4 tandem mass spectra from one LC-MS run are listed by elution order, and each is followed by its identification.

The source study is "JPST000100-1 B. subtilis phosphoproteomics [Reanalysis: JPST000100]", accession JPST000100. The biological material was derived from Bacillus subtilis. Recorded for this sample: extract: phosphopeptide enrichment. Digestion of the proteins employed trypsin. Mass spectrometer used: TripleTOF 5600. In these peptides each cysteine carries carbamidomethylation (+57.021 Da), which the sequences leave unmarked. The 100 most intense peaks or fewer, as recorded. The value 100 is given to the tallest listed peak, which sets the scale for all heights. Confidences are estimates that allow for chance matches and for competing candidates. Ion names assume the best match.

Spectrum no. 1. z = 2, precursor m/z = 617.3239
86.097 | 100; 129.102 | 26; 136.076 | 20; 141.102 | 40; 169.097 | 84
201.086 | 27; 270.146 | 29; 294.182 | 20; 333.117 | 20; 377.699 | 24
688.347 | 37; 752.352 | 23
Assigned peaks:
  752.352 y6
  169.097 b2
  270.146 b3
  129.102 y1-H2O
  688.347 y6-CH4SO
  141.102 a2
  86.097 imm. L/I
Leading candidate: APTLVTEEM[Oxidation]VK
Estimated probability: 0.90
Formula: C53H92N12O19S
Error: +0.8 ppm
Backbone bonds with an ion: 3 of 10
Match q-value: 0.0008
Order taken from the database: A1-P2, L4-V5, T6-K11

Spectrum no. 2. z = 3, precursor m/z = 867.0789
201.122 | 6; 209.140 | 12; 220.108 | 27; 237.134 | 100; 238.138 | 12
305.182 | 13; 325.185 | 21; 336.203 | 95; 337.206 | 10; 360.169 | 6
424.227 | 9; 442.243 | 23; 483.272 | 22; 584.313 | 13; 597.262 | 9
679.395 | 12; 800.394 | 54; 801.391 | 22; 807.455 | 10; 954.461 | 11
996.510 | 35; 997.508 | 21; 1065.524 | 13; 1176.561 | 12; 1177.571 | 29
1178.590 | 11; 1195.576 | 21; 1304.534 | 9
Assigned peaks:
  305.182 y3
  442.243 y4
  584.313 y6
  800.394 y8
  996.510 y10
  237.134 b2
  336.203 b3
  483.272 b4
  679.395 b6
  807.455 b7
  1195.576 b11
  424.227 y4-H2O
  1065.524 y11-H3PO4
  1177.571 b11-H2O
  209.140 a2
  201.122 internal SL
  325.185 internal PVQ
  238.138 b2+i
  337.206 b3+i
  801.391 y8+i
  997.508 y10+i
Leading candidate: VHVFPVQEDGSLQS[Phospho]PVSEAAHTGK
Estimated probability: 0.98
Formula: C110H172N31O40P
Error: +1.3 ppm
Backbone bonds with an ion: 11 of 23
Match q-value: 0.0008
Order taken from the database: V1-H2, P5-V6, E8-S11, L12-S14, P15-V16, S17-E18, T22-K24

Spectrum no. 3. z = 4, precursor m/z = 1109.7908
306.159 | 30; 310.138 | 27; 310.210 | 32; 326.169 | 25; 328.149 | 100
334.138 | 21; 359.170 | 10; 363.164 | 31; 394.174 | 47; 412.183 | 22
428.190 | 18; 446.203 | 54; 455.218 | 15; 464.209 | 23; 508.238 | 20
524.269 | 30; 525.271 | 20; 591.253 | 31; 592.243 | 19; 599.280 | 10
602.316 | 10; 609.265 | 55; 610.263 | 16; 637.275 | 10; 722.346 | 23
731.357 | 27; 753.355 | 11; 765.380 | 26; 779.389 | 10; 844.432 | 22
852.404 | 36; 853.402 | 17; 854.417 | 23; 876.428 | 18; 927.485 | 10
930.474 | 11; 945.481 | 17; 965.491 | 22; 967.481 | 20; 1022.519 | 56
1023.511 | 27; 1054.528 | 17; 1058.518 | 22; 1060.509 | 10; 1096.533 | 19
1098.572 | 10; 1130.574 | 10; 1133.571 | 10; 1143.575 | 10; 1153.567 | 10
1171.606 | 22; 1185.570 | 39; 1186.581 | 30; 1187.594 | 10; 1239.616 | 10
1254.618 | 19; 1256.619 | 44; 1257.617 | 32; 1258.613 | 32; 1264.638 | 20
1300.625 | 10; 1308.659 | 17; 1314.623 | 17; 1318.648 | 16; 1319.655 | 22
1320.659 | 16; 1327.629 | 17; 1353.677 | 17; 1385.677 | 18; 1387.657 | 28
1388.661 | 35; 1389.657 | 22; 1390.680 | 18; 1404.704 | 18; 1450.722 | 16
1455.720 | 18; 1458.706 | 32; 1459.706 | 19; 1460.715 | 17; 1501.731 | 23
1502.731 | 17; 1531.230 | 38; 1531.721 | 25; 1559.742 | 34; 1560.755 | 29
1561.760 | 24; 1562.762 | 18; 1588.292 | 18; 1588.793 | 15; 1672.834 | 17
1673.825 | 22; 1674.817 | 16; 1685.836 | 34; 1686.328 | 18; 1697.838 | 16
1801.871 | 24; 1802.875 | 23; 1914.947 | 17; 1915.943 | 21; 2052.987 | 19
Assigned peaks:
  508.238 y4
  637.275 y5
  765.380 y6
  852.404 y7
  965.491 y8
  1022.519 y9
  1185.570 y10
  1256.619 y11
  1387.657 y12
  1458.706 y13
  1559.742 y14
  1672.834 y15
  1801.871 y16
  1914.947 y17
  1058.518 y27^3
  363.164 b3
  464.209 b4
  310.138 y5-H2O^2
  1254.618 y22-H2O^2
  446.203 b4-H2O
  609.265 b5-H2O
  722.346 b6-H2O
  310.210 internal PVL
  328.149 internal PET
  394.174 internal FTY-H2O
  412.183 internal FTY
  524.269 internal PETPV
  525.271 internal FTYI
  602.316 internal PVLYE
  731.357 internal PVLYEE
  610.263 b5-H2O+i
  853.402 y7+i
  1186.581 y10+i
  1187.594 y10+2i
  1257.617 y11+i
  1258.613 y11+2i
  1388.661 y12+i
  1389.657 y12+2i
  1459.706 y13+i
  1460.715 y13+2i
  1560.755 y14+i
  1561.760 y14+2i
  1562.762 y14+3i
  1673.825 y15+i
  1674.817 y15+2i
  1802.875 y16+i
  1915.943 y17+i
Leading candidate: SQFTYIPETPVLYEELTLMEHLELTAMAYGLSKETMEK
Estimated probability: 0.90
Formula: C200H311N43O64S3
Error: -5.1 ppm
Backbone bonds with an ion: 17 of 37
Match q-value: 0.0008
Order taken from the database: S1-F3, Y5-V11, L12-H21, T35-K38

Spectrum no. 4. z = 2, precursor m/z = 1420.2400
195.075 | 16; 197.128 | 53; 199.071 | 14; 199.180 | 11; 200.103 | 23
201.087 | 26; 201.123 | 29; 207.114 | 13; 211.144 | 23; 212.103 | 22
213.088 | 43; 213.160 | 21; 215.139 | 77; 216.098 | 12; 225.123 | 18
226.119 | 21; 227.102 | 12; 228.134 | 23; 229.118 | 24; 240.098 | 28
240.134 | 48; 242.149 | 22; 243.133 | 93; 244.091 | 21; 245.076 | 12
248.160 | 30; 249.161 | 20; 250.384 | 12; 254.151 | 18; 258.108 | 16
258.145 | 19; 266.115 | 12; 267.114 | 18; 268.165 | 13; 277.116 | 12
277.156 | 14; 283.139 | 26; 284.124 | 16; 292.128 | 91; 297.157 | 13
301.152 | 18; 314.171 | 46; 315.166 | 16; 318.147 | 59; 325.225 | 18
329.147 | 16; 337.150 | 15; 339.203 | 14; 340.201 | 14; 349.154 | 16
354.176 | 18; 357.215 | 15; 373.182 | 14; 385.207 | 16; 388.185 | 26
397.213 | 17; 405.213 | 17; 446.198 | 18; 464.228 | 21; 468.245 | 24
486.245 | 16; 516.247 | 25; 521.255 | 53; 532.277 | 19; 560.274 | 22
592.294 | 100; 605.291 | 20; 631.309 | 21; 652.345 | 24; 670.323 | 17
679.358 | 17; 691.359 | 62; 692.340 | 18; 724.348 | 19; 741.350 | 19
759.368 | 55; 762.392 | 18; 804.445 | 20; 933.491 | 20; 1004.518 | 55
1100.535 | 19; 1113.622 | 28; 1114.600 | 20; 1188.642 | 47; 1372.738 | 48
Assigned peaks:
  248.160 y2
  464.228 y4
  521.255 y5
  592.294 y6
  691.359 y7
  804.445 y8
  933.491 y9
  1004.518 y10
  1188.642 y12
  243.133 b2
  605.291 b5
  225.123 b2-H2O
  388.185 b3-H2O
  516.247 b4-H2O
  759.368 b7-H2O
  215.139 a2
  216.098 internal AGS
  228.134 internal VAG
  283.139 internal QAT-H2O
  301.152 internal QAT
  314.171 internal IAE
  315.166 internal VAGS
  385.207 internal AIAE
  405.213 internal LYQ
Leading candidate: ELYQATAIYSANAAAIAIAEIVAGSETK
Estimated probability: 0.90
Formula: C126H203N31O43
Error: +0.1 ppm
Backbone bonds with an ion: 11 of 27
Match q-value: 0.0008
Order taken from the database: E1-L2, Y3-A5, T6-I16, A17-I18, S25-E26, T27-K28